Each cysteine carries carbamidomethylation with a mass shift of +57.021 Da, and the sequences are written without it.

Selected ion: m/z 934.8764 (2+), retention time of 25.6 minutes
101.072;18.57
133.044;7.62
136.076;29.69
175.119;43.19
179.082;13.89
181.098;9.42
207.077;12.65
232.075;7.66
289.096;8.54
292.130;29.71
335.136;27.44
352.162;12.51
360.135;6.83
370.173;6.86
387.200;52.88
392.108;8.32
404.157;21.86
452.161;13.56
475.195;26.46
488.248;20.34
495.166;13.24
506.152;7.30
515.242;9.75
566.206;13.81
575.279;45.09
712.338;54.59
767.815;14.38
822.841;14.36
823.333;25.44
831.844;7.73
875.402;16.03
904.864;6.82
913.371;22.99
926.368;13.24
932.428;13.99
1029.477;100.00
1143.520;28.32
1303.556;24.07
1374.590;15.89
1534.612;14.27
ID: (carb)-YQCACNPGYHSTPDR
Probability: 90%
PTMs: carbamylation on the N-terminus
Theoretical neutral mass: 1867.7366 Da
Precursor mass error: +0.9 ppm
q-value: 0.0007
Protein: Fibrillin-1 (FBN1, P35555)
Position in protein: 1178-1192
Species: Homo sapiens
Precursor neutral mass: 1867.738 Da
Identified fragments: immonium Q 101.072; immonium C(cam) 133.044; immonium Y 136.076; y1 175.119; a1 179.082; b1 207.077; internal-CA 232.075; internal-QC 289.096; b2 335.136; internal-QCA 360.135; y3-17 370.173; y3 387.200; internal-CAC 392.108; y4 488.248; b3 495.166; internal-CACN 506.152; y9^2 515.242; b4 566.206; y5 575.279; y6 712.338; y13^2 767.815; y14-18^2 822.841; y14-17^2 823.333; y14^2 831.844; y7 875.402; prec-17^2 926.368; y8 932.428; y9 1029.477; y10 1143.520; y11 1303.556; y12 1374.590; y13 1534.612

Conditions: The origin of the sample is Homo sapiens. Label-free global proteomics of surgically resected meningioma tissue and non-tumor controls (dura and arachnoid mater) from individual patients, analysed by WHO grade and radiological parameters to find prognostic markers. This deposit contains a single run from a meningioma tissue sample. The sample: material: brain tumor tissue; clinical group: meningioma. Enzyme used for proteolysis: trypsin. Which instrument and fragmentation? Q Exactive and HCD.